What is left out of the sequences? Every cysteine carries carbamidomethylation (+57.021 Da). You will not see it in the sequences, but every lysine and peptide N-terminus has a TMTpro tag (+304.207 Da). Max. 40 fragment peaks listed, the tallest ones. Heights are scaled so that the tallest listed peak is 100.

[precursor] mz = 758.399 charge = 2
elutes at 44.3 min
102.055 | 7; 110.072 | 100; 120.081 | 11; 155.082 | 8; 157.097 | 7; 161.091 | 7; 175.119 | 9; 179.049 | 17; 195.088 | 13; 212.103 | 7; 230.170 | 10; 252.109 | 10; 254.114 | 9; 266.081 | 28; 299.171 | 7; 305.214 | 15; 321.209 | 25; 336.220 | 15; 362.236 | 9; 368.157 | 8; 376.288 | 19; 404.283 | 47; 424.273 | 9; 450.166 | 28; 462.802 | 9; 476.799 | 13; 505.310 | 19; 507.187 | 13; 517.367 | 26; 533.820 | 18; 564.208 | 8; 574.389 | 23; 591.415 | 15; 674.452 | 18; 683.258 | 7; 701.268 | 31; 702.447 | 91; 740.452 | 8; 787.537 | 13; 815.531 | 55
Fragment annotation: 110.072: imm(H) | 702.447: b4 | 815.531: b5 | 404.283: b1 | 701.268: y7 | 450.166: y4 | 266.081: y2 | 517.367: b2 | 574.389: b3 | 376.288: a1 | 505.310: b7^2+ | 674.452: a4 | 533.820: b8^2+ | 179.049: y1 | 305.214: whole tag | 195.088: internal HG | 507.187: y5 | 476.799: b6^2+ | 787.537: a5 | 252.109: internal HGG | 564.208: y6 | 155.082: internal GP | 299.171: internal LGQ | 212.103: internal GGP | 683.258: y7-H2O
Proposed peptide: VLGQLHGGPSSC
Confidence in the match: secure
Modifications: only the fixed ones
Chemical formula: C58[13C]7H107N17[15N]2O20S
Explained intensity: 80%
Observed mass: 1514.783 Da
Termini: one end was not made by the enzyme

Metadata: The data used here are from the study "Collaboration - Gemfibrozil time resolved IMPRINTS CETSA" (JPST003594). Sample source (organism): Homo sapiens. Sample conditions: strain: PC3; fraction: 18. The proteins were cleaved with trypsin. Mass spectrometer Q Exactive, fragmentation HCD.